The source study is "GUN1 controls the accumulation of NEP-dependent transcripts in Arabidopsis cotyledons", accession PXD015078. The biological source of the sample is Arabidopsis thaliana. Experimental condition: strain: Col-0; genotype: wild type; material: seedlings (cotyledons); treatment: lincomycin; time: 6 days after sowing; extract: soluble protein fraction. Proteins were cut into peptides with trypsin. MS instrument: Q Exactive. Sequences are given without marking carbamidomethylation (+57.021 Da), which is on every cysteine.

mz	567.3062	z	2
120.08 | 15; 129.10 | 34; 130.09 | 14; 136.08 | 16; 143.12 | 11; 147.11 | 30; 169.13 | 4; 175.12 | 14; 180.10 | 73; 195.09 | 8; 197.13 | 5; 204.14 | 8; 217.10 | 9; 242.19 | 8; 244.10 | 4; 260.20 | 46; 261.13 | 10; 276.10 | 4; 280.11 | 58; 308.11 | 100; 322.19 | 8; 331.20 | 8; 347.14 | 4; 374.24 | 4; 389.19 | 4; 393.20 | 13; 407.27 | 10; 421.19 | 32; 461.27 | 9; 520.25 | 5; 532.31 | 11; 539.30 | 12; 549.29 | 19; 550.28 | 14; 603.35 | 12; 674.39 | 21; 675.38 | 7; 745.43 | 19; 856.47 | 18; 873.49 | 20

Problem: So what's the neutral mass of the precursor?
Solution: A neutral mass of 1132.598 Da follows from (m/z − 1.00728) × 2.

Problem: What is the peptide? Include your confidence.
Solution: IM[Oxidation]QAAAASNLK
Est. probability: 99%
Lower-ranked matches: n/a

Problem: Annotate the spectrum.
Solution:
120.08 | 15 unknown; 129.10 | 34 y1-H2O; 130.09 | 14 y1-NH3; 136.08 | 16 unknown; 143.12 | 11 unknown; 147.11 | 30 y1; 169.13 | 4 unknown; 175.12 | 14 unknown; 180.10 | 73 unknown; 195.09 | 8 unknown; 197.13 | 5 b2-CH4SO; 204.14 | 8 unknown; 217.10 | 9 unknown; 242.19 | 8 y2-H2O; 244.10 | 4 unknown; 260.20 | 46 y2; 261.13 | 10 b2; 276.10 | 4 unknown; 280.11 | 58 unknown; 308.11 | 100 unknown; 322.19 | 8 unknown; 331.20 | 8 unknown; 347.14 | 4 internal-M[Oxidation]QA; 374.24 | 4 y3; 389.19 | 4 b3; 393.20 | 13 unknown; 407.27 | 10 unknown; 421.19 | 32 unknown; 461.27 | 9 y4; 520.25 | 5 unknown; 532.31 | 11 y5; 539.30 | 12 unknown; 549.29 | 19 unknown; 550.28 | 14 unknown; 603.35 | 12 y6; 674.39 | 21 y7; 675.38 | 7 unknown; 745.43 | 19 y8; 856.47 | 18 y9-NH3; 873.49 | 20 y9